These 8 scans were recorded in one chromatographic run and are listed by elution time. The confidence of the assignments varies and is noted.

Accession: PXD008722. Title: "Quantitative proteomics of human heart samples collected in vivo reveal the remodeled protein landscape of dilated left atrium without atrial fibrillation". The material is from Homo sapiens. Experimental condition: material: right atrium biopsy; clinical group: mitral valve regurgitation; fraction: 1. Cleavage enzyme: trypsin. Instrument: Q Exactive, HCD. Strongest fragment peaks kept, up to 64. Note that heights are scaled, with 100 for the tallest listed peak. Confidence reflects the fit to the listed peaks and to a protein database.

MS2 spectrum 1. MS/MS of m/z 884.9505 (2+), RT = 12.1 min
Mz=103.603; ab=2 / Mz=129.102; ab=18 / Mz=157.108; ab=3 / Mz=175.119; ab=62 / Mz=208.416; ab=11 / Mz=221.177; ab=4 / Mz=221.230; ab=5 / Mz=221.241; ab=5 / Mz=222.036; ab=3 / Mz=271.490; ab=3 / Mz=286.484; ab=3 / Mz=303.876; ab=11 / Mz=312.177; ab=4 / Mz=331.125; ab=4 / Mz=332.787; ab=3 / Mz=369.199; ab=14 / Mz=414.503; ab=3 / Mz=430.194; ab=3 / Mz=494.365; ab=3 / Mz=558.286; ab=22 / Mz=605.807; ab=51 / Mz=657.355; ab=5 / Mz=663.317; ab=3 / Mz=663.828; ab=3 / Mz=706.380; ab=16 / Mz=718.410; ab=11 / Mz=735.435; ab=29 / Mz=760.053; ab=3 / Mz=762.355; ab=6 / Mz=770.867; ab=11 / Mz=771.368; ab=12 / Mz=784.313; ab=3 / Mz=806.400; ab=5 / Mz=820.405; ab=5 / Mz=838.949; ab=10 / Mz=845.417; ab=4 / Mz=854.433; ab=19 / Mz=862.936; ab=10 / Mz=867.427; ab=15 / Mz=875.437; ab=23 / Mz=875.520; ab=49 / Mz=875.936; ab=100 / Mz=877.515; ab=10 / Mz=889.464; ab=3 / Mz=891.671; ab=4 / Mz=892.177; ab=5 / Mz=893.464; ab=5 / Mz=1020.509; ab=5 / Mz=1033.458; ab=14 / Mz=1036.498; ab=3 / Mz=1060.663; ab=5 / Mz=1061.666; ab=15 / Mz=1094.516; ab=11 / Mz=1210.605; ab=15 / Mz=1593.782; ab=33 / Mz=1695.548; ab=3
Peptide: KVTNDVC(cam)SEPLRGHR isolated at M+1, 99%
Protein's organism: Homo sapiens
Residues whose order the peaks leave open: T3-N4, C7-E9, P10-R12
Assignments: 175.119 -> y1, 312.177 -> y2, 369.199 -> y3, 735.435 -> y6, 1210.605 -> y10, 605.807 -> y10++, 663.317 -> y11++, 770.867 -> y13++, 820.405 -> y14++, 558.286 -> b5, 657.355 -> b6, 1033.458 -> b9, 1593.782 -> b14, 157.108 -> y1-H2O, 718.410 -> y6-NH3, 1094.516 -> y9-NH3, 762.355 -> y13-NH3++, 875.437 -> prec-H2O++, 875.936 -> prec-NH3++, 331.125 -> internal TND, 430.194 -> internal VTND, 771.368 -> y13++ 13C

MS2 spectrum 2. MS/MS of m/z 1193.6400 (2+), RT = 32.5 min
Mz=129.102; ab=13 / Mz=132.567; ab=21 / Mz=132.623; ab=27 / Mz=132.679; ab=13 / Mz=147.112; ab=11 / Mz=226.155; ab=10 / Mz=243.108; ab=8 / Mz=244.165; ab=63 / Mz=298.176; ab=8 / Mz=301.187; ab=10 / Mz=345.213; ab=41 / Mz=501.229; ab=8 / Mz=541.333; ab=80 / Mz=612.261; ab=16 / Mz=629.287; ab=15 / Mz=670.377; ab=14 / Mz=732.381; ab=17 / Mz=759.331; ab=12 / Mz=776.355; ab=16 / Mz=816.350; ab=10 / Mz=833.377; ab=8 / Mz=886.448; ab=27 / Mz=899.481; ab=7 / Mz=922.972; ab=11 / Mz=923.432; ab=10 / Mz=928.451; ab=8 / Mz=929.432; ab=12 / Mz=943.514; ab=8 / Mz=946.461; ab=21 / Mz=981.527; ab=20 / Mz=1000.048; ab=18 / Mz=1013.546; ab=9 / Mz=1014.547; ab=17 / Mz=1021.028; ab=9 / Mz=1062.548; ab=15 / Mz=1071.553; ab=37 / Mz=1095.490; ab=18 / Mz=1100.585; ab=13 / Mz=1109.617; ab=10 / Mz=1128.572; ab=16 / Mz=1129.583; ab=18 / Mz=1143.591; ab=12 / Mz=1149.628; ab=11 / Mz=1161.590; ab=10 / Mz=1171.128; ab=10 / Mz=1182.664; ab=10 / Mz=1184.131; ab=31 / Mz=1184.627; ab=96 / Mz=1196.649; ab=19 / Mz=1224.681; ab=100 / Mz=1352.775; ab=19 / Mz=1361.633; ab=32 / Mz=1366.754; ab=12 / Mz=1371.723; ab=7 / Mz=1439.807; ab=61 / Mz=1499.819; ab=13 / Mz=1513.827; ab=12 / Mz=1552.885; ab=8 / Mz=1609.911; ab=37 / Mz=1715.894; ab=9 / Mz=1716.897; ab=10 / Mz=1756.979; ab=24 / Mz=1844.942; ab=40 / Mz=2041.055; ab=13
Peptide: VSAENQFGISKPLKSEEPVTPK isolated at M+1, 99%
Protein's organism: Homo sapiens
Residues whose order the peaks leave open: S2-E4, P12-L13, S15-E16, P18-V19
Assignments: 147.112 -> y1, 244.165 -> y2, 345.213 -> y3, 541.333 -> y5, 670.377 -> y6, 886.448 -> y8, 1014.547 -> y9, 1224.681 -> y11, 1352.775 -> y12, 1439.807 -> y13, 1552.885 -> y14, 1609.911 -> y15, 1756.979 -> y16, 1000.048 -> y18++, 1143.591 -> y21++, 501.229 -> b5, 629.287 -> b6, 776.355 -> b7, 833.377 -> b8, 946.461 -> b9, 1161.590 -> b11, 1371.723 -> b13, 1499.819 -> b14, 1715.894 -> b16, 1844.942 -> b17, 922.972 -> b17++, 2041.055 -> b19, 1021.028 -> b19++, 1071.553 -> b20++, 129.102 -> y1-H2O, 226.155 -> y2-H2O, 1109.617 -> y10-H2O, 612.261 -> b6-NH3, 759.331 -> b7-NH3, 816.350 -> b8-NH3, 928.451 -> b9-H2O, 929.432 -> b9-NH3, 1062.548 -> b20-H2O++, 1184.131 -> prec-H2O++, 1184.627 -> prec-NH3++, 243.108 -> internal NQ, 298.176 -> internal PVT, 1716.897 -> b16 13C

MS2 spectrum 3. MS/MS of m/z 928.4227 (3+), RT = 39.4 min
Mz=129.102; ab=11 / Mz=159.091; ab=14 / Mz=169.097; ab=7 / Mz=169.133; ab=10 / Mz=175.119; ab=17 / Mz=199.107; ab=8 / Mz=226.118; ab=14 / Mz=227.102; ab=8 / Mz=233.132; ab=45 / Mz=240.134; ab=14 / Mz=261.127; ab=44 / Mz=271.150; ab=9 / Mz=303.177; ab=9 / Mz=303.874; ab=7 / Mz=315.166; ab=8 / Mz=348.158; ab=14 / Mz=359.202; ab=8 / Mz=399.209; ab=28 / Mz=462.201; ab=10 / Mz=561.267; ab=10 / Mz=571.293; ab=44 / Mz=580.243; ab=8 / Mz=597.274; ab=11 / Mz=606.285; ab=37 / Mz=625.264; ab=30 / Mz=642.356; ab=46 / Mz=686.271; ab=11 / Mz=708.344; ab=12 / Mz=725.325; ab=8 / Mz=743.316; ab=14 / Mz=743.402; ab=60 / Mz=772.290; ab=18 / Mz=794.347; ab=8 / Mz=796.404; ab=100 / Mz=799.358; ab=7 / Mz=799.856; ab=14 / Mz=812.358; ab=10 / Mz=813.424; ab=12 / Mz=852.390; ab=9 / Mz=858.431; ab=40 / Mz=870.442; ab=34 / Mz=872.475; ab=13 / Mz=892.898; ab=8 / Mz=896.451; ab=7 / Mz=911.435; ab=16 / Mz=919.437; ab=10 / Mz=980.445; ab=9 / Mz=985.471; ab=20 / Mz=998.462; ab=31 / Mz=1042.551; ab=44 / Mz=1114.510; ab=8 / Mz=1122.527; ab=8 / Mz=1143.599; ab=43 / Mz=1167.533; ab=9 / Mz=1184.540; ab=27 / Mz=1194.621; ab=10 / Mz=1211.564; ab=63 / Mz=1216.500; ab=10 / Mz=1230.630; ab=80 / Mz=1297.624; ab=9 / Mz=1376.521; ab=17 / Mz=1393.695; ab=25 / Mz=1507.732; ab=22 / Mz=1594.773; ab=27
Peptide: NRQPPDSGPM(ox)C(cam)DLLWSDPQPQNGR isolated at M+2, 95%
Protein's organism: Homo sapiens
Residues whose order the peaks leave open: N1-R2, P4-D6, S7-G8, P9-D12, P18-Q19, P20-G23
Assignments: 175.119 -> y1, 571.293 -> y5, 796.404 -> y7, 911.435 -> y8, 998.462 -> y9, 1184.540 -> y10, 1297.624 -> y11, 271.150 -> b2, 399.209 -> b3, 708.344 -> b6, 852.390 -> b8, 686.271 -> b12++, 799.358 -> b14++, 980.445 -> y9-H2O, 1393.695 -> y12-NH3, 1507.732 -> y13-H2O, 159.091 -> immonium W, 799.856 -> b14++ 13C

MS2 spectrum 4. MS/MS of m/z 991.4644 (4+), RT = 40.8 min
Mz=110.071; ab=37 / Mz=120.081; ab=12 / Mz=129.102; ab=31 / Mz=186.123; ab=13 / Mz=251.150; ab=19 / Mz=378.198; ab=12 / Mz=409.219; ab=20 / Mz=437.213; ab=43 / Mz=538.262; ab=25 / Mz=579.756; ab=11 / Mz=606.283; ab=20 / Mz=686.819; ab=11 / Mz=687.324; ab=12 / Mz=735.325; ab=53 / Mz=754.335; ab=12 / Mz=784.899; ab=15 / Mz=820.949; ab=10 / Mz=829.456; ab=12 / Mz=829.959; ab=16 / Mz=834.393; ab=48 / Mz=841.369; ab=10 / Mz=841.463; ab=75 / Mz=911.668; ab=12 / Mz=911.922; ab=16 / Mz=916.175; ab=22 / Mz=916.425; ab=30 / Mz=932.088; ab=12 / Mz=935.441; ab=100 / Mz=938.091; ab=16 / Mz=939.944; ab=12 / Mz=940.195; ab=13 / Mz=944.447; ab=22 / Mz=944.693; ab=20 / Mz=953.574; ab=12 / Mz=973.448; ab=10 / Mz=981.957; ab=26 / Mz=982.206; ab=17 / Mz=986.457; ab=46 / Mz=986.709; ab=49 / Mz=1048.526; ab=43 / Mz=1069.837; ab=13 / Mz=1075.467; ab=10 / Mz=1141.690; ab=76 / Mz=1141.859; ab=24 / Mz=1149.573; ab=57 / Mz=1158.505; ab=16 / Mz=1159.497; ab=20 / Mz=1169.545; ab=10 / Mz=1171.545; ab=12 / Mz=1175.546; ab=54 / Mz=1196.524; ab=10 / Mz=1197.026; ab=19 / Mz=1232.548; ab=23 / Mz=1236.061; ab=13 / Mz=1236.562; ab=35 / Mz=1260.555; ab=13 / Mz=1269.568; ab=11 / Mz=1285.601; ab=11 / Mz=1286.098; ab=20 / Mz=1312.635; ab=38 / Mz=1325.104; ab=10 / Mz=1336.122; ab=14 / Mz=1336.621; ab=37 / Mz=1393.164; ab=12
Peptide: ADIHTTDSFSTLTVENC(cam)NRNDAGKYTLTVENNSGSK isolated at M+3, 98%
Protein's organism: Homo sapiens
Residues whose order the peaks leave open: A1-H4, T6-D7, F9-S10, T11-L12, N16-D21, A22-G23, S33-K36
Assignments: 378.198 -> y4, 606.283 -> y6, 735.325 -> y7, 834.393 -> y8, 935.441 -> y9, 1048.526 -> y10, 1149.573 -> y11, 1312.635 -> y12, 784.899 -> y15++, 1171.545 -> y21++, 1236.061 -> y22++, 1285.601 -> y23++, 1336.122 -> y24++, 437.213 -> b4, 538.262 -> b5, 754.335 -> b7, 841.369 -> b8, 1075.467 -> b10, 1196.524 -> b21++, 1260.555 -> b23++, 129.102 -> y1-H2O, 1158.505 -> b11-H2O, 579.756 -> b11-H2O++, 686.819 -> b13-H2O++, 409.219 -> a4, 986.457 -> prec-NH3++++, 186.123 -> internal GK, 251.150 -> internal IH, 110.071 -> immonium H, 120.081 -> immonium F, 687.324 -> b13-H2O++ 13C, 986.709 -> prec-NH3++++ 13C, 1197.026 -> b21++ 13C, 1236.562 -> y22++ 13C, 1286.098 -> y23++ 13C, 1336.621 -> y24++ 13C

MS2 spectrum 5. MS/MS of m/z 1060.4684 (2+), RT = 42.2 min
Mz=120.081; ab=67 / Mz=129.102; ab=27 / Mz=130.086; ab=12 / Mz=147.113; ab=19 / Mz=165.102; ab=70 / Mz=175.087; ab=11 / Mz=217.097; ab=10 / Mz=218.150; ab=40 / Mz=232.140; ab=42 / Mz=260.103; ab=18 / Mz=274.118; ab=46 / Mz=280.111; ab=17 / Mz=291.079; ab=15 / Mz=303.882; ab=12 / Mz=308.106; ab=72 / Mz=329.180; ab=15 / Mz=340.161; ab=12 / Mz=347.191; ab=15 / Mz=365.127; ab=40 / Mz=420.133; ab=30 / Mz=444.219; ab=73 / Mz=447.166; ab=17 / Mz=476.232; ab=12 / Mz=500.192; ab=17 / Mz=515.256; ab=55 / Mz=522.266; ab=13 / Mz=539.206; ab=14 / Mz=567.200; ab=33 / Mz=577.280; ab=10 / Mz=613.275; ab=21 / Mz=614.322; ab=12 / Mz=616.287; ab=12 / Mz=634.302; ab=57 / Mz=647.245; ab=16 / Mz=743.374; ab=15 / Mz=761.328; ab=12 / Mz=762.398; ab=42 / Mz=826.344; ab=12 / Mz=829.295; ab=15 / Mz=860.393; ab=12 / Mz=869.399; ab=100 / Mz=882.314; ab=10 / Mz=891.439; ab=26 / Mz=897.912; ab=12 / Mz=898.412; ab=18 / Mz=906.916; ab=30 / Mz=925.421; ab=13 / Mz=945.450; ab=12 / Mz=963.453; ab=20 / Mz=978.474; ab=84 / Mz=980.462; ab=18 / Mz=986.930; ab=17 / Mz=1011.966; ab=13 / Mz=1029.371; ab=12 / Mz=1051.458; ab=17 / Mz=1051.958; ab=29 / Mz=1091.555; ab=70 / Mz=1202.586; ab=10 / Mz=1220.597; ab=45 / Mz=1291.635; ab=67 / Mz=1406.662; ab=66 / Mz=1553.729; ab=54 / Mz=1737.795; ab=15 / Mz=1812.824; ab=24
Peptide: FC(cam)GW(ox)FDAELSEKGTEEAK, 90%
Protein's organism: Homo sapiens
Residues whose order the peaks leave open: none
Assignments: 147.113 -> y1, 218.150 -> y2, 347.191 -> y3, 476.232 -> y4, 577.280 -> y5, 634.302 -> y6, 762.398 -> y7, 891.439 -> y8, 978.474 -> y9, 1091.555 -> y10, 1220.597 -> y11, 1291.635 -> y12, 1406.662 -> y13, 1553.729 -> y14, 1812.824 -> y16, 906.916 -> y16++, 986.930 -> y17++, 308.106 -> b2, 365.127 -> b3, 567.200 -> b4, 829.295 -> b6, 1029.371 -> b8, 129.102 -> y1-H2O, 130.086 -> y1-NH3, 329.180 -> y3-H2O, 616.287 -> y6-H2O, 1202.586 -> y11-H2O, 1737.795 -> y15-H2O, 869.399 -> y15-H2O++, 897.912 -> y16-H2O++, 882.314 -> b7-H2O, 280.111 -> a2, 539.206 -> a4, 1051.458 -> prec-H2O++, 1051.958 -> prec-NH3++, 260.103 -> internal GW(ox), 420.133 -> internal C(cam)GW(ox), 120.081 -> immonium F, 898.412 -> y16-H2O++ 13C

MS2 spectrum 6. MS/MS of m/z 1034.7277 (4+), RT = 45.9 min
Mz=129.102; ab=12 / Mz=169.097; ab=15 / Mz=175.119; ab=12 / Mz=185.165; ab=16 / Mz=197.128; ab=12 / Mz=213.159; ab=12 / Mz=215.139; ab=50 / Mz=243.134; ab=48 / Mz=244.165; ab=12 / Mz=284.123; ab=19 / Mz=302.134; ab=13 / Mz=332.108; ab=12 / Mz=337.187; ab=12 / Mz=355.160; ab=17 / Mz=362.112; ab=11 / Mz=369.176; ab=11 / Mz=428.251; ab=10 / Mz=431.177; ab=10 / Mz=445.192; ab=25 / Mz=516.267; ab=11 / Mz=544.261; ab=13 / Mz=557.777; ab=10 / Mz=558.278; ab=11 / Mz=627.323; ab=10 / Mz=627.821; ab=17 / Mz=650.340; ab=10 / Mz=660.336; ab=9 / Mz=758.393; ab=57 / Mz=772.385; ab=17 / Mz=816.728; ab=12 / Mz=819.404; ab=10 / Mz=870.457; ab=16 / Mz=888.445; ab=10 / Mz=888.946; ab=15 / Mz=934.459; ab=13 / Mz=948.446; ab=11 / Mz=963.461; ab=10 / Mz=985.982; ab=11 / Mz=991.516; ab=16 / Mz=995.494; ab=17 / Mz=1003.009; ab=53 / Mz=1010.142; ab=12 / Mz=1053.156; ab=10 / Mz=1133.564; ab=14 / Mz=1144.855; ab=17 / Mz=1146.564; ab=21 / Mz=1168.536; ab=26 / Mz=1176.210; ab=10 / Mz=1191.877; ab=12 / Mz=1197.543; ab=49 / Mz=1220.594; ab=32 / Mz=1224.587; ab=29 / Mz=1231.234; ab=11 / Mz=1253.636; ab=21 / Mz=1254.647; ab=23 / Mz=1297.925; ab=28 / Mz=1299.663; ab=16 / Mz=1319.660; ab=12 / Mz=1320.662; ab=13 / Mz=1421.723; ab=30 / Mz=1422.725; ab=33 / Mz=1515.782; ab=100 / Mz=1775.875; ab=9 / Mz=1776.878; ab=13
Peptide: LESDVSAQM(ox)EYC(cam)RTPC(cam)TVSC(cam)NIPVVSGKEC(cam)EEIIR isolated at M+3, 85%; alternatively LESDVSAQMEYC(cam)RTP(ox)C(cam)TVSC(cam)NIPVVSGKEC(cam)EEIIR isolated at M+3, 5%
Same sequence; the site is what is uncertain.
Protein's organism: Homo sapiens
Residues whose order the peaks leave open: L1-E2, S3-D4, S6-V18, S19-I22, P23-V24, G27-K28, C30-I34
Assignments for the first candidate: 175.119 -> y1, 819.404 -> y6, 948.446 -> y7, 1133.564 -> y9, 1220.594 -> y10, 1319.660 -> y11, 660.336 -> y11++, 1515.782 -> y13, 758.393 -> y13++, 995.494 -> y17++, 243.134 -> b2, 445.192 -> b4, 544.261 -> b5, 558.278 -> y9-H2O++, 215.139 -> a2, 516.267 -> a5, 284.123 -> internal SDV-H2O, 302.134 -> internal SDV, 332.108 -> internal ESD, 362.112 -> internal SC(cam)N, 431.177 -> internal ESDV, 1320.662 -> y11 13C

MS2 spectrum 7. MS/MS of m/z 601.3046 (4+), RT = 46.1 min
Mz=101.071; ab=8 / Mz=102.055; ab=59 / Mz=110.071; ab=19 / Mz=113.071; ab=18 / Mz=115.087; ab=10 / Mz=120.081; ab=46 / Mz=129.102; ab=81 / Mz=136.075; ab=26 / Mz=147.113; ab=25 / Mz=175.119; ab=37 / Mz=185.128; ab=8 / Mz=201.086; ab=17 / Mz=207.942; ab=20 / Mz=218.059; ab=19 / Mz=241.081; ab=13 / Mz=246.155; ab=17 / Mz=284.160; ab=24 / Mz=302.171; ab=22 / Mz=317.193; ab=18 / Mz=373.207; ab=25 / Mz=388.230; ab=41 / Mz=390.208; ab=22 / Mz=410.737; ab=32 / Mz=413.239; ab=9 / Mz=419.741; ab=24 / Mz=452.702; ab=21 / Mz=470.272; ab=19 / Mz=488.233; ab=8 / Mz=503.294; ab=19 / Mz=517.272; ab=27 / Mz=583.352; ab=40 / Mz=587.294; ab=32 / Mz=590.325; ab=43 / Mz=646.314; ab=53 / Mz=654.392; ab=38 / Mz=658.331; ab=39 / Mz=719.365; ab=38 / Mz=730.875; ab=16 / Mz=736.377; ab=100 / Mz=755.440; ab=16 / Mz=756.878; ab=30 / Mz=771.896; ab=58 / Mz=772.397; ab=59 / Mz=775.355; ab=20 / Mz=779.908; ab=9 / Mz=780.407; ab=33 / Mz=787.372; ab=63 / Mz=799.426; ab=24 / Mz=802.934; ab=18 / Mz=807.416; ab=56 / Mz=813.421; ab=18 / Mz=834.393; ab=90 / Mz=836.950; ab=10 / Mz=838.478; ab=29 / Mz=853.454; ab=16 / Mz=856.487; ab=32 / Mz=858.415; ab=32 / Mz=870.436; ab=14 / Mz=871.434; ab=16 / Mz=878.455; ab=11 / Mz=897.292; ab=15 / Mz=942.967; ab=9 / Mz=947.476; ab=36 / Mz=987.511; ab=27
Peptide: VRAMEAEAAGLREQLEEEAAAR isolated at M+2, 99%
Protein's organism: Homo sapiens
Residues whose order the peaks leave open: V1-E5, G10-Q14
Assignments: 175.119 -> y1, 246.155 -> y2, 317.193 -> y3, 388.230 -> y4, 517.272 -> y5, 646.314 -> y6, 775.355 -> y7, 736.377 -> y13++, 771.896 -> y14++, 807.416 -> y15++, 587.294 -> b5, 658.331 -> b6, 787.372 -> b7, 858.415 -> b8, 756.878 -> b14++, 813.421 -> b15++, 870.436 -> y8-H2O, 120.081 -> b2-NH3++, 101.071 -> immonium Q, 102.055 -> immonium E, 772.397 -> y14++ 13C, 871.434 -> y8-H2O 13C

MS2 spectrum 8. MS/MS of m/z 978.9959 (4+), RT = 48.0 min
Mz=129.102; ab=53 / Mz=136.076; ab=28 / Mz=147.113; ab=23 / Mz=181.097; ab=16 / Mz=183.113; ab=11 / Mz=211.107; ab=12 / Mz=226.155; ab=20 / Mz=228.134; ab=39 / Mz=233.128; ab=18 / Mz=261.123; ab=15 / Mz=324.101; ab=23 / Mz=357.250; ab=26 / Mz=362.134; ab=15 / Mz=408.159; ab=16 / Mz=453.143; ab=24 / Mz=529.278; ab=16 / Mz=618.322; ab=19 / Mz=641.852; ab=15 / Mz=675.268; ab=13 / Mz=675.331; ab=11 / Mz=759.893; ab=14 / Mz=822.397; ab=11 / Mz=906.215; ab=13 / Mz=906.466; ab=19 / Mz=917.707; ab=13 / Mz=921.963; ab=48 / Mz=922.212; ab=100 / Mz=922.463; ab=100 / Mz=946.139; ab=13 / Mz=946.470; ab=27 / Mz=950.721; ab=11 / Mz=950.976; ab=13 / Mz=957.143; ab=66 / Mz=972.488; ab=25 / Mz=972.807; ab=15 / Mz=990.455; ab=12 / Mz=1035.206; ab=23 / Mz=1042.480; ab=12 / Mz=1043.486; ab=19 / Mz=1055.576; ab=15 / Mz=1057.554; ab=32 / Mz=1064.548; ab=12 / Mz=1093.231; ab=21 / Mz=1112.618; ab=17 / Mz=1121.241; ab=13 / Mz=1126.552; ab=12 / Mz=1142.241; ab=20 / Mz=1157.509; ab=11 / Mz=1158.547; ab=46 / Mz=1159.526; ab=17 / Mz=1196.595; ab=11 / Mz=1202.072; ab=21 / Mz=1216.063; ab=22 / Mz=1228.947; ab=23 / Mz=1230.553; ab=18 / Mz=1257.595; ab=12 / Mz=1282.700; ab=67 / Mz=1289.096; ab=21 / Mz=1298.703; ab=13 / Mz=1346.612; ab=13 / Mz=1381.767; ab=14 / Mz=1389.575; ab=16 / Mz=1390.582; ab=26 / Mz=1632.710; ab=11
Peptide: INPYM(ox)SSPC(cam)HIEMILTEKEQIVPKPEEEVAQKK isolated at M+1, 60%; alternatively INPYMSSPC(cam)HIEM(ox)ILTEKEQIVPKPEEEVAQKK isolated at M+1, 20%
Same sequence; the site is what is uncertain.
Assignments for the first candidate: 147.113 -> y1, 1057.554 -> y9, 529.278 -> y9++, 1282.700 -> y11, 641.852 -> y11++, 1381.767 -> y12, 1055.576 -> y18++, 1298.703 -> y22++, 1035.206 -> y26+++, 1093.231 -> y28+++, 1142.241 -> y29+++, 1196.595 -> y30+++, 1228.947 -> y31+++, 921.963 -> y31++++, 228.134 -> b2, 129.102 -> y1-H2O, 211.107 -> b2-NH3, 1257.595 -> b21-NH3++, 408.159 -> internal PYM(ox), 136.076 -> immonium Y, 922.212 -> y31++++ 13C, 922.463 -> y31++++ 13C2